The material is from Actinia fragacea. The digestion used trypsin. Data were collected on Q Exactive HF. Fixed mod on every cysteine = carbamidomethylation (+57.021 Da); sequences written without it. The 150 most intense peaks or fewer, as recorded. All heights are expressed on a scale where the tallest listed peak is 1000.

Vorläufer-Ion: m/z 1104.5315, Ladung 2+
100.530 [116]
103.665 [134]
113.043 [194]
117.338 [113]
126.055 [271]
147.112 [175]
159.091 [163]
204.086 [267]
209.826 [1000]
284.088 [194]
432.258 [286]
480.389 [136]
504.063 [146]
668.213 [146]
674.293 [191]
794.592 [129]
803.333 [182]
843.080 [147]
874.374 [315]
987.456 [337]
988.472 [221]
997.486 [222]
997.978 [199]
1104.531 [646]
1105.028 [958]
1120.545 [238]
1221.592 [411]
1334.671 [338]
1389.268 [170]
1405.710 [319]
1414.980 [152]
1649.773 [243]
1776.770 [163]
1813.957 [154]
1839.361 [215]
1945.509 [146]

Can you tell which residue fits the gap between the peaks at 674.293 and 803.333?
The match is glutamate (E): gap 129.040, residue mass 129.043.

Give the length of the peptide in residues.
The peptide is 19 residues long.

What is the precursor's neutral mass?
2207.048 Da = 2 × (m/z − 1.00728).

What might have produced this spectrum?
VDTDKDEAITTEELTDWVK, 0.99

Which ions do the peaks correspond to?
[(147.112, "y1"), (159.091, "W immonium"), (432.258, "y3"), (674.293, "b6"), (803.333, "b7"), (874.374, "b8"), (987.456, "b9"), (988.472, "y17-H2O++"), (997.486, "y17++"), (1104.531, "prec++"), (1105.028, "prec++ isotope"), (1120.545, "y9"), (1221.592, "y10"), (1334.671, "y11"), (1405.710, "y12"), (1649.773, "y14"), (1776.770, "b16")]

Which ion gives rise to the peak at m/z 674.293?
Peak m/z 674.293 -> b6: the first 6 residues (VDTDKD), charge 1+.

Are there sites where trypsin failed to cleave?
1, namely after K5.